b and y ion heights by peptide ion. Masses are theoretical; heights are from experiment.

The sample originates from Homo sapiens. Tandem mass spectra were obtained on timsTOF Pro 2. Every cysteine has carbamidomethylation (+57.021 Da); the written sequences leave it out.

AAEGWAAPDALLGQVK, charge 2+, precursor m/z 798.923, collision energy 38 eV
272.124:381 (b3)
329.146:203 (b4)
431.261:354 (y4)
515.225:950 (b5)
544.345:266 (y5)
586.262:965 (b6)
657.299:999 (b7)
657.429:227 (y6)
728.466:198 (y7)
754.352:293 (b8)
843.493:349 (y8)
869.379:164 (b9)
940.546:703 (y9)
1011.583:728 (y10)
1053.500:147 (b11)
1082.620:293 (y11)
1166.584:213 (b12)
1268.700:186 (y12)
1325.721:200 (y13)

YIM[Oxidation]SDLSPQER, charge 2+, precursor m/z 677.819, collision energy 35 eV
277.155:393 (b2)
424.190:409 (b3)
511.222:463 (b4)
529.273:214 (y4)
616.305:999 (y5)
626.249:239 (b5)
729.389:300 (y6)
844.416:469 (y7)
931.448:386 (y8)
1078.483:399 (y9)

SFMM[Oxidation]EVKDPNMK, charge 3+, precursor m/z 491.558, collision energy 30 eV
235.108:481 (b2)
278.153:734 (y2)
302.642:567 (y5 2+)
392.196:640 (y3)
416.223:775 (y7 2+)
489.249:999 (y4)
492.712:881 (b8 2+)
513.184:648 (b4)
554.262:966 (y9 2+)
604.276:359 (y5)
619.783:942 (y10 2+)
642.226:518 (b5)
693.317:424 (y11 2+)
732.371:881 (y6)
831.439:375 (y7)
960.482:428 (y8)
984.417:469 (b8)
1107.517:379 (y9)

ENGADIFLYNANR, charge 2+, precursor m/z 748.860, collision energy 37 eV
244.093:208 (b2)
289.162:241 (y2)
301.114:285 (b3)
360.199:229 (y3)
372.151:292 (b4)
474.242:796 (y4)
487.178:260 (b5)
600.262:327 (b6)
637.305:999 (y5)
747.331:296 (b7)
750.389:881 (y6)
860.415:254 (b8)
897.458:963 (y7)
1010.542:183 (y8)
1125.569:543 (y9)
1196.606:193 (y10)
1253.627:206 (y11)

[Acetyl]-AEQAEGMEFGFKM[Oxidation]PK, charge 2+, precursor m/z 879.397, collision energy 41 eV
244.166:339 (y2)
628.257:854 (b6)
723.386:999 (y6)
759.298:860 (b7)
870.454:896 (y7)
888.340:612 (b8)
1035.409:684 (b9)
1514.629:920 (b13)